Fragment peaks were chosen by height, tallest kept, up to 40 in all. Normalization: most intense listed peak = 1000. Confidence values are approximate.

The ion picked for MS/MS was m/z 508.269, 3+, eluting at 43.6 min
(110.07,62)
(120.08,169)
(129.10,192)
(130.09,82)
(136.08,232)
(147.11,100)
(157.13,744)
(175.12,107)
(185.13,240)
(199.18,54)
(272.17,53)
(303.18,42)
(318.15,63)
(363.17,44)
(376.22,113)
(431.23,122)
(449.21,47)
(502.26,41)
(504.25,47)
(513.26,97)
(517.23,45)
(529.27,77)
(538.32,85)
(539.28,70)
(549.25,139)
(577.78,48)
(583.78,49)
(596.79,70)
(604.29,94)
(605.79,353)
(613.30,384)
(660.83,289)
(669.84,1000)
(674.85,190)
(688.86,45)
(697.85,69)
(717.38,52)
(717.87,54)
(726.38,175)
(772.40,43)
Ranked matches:
#1 ALLAEAGYGPGKPLK plus a calcium ion in place of two protons (+37.947 Da), site not determined (weak)
Neutral mass: 1521.785 Da
Identified fragments: y(1)-18 129.10; y(1)-17 130.09; imm Y 136.08; y(1) 147.11; a(2) 157.13; b(2) 185.13; int. YGP 318.15; precursor-18^3 502.26; y(11)^2 577.78; b(12)^2 583.78; y(12)-18^2 604.29; y(12)^2 613.30; y(13)-18^2 660.83; y(13)^2 669.84; y(14)-18^2 717.38; y(14)-17^2 717.87; y(14)^2 726.38

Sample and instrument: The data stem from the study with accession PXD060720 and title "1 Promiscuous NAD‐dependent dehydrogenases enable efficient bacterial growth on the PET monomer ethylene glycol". organism=Paracoccus denitrificans SD1. Conditions of this sample: material: cells. Proteins were proteolysed with trypsin. The fragmentation method was HCD, and the measurements were made on Orbitrap Exploris 480.